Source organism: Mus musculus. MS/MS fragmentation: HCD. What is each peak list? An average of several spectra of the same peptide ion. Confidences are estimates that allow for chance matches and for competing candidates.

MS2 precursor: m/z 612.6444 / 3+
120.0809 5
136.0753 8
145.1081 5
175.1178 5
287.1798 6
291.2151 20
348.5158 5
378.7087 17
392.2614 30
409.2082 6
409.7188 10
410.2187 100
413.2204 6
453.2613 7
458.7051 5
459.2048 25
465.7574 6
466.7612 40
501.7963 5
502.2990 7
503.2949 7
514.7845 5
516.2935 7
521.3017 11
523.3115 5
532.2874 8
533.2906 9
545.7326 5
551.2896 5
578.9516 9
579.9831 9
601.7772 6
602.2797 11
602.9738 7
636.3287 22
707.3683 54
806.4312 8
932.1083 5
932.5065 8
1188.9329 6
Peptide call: [iTRAQ4plex]-S[Phospho]K[iTRAQ4plex]SMDLVADETK[iTRAQ4plex]
Assignment confidence: 0.55
Could also be: [iTRAQ4plex]-SK[iTRAQ4plex]S[Phospho]MDLVADETK[iTRAQ4plex] [0.45]
Species: Mus musculus
Ion assignments under the best match:
m/z 291.2151: y1
m/z 392.2614: y2
m/z 521.3017: y3
m/z 636.3287: y4
m/z 707.3683: y5
m/z 806.4312: y6
m/z 459.2048: b5^2+
m/z 503.2949: y3-H2O
m/z 287.1798: b3-H3PO4^2+
m/z 410.2187: b5-H3PO4^2+
m/z 932.5065: b6-H3PO4
m/z 466.7612: b6-H3PO4^2+
m/z 516.2935: b7-H3PO4^2+
m/z 579.9831: precursor-H3PO4^3+
m/z 145.1081: intact tag